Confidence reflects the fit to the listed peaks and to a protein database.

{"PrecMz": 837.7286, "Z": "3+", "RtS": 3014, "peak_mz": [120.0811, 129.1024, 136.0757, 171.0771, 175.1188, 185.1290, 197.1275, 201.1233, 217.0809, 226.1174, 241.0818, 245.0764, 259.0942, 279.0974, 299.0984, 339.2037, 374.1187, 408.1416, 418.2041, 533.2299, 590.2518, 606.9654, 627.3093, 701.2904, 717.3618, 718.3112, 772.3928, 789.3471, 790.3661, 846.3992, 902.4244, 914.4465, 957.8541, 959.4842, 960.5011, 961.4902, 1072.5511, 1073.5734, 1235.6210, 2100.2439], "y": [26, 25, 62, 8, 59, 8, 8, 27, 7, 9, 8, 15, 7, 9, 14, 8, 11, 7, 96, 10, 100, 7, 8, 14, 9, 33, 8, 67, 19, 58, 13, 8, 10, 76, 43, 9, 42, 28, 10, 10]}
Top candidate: [Acetyl]-EVLGNYEILYDEELAQGDGADR - 0.90
Mods: acetylation on the N-terminus; Elemental formula: C108H163N27O42; Monoisotopic mass: 2510.1449 Da; Share of listed intensity explained: 53%; Bond coverage: 7 of 21; Species: Homo sapiens; Precursor neutral mass: 2510.164 Da; Order not shown by the fragments: E1-E13, G19-D21
Annotation:
- y6, 590.2518
- y4, 418.2041
- y8, 789.3471
- Y immonium, 136.0757
- y1, 175.1188
- y7, 718.3112
- internal DE, 245.0764
- y7-NH3, 701.2904
- y9, 902.4244
- internal DEE, 374.1187
- y5, 533.2299
- internal YD, 279.0974
- internal EE-H2O, 241.0818
- internal LA, 185.1290
- internal YDE, 408.1416
- internal DE-CO, 217.0809
- internal EE, 259.0942

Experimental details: Taxonomy: Homo sapiens. The proteins were cleaved with trypsin. Fragmentation used: HCD.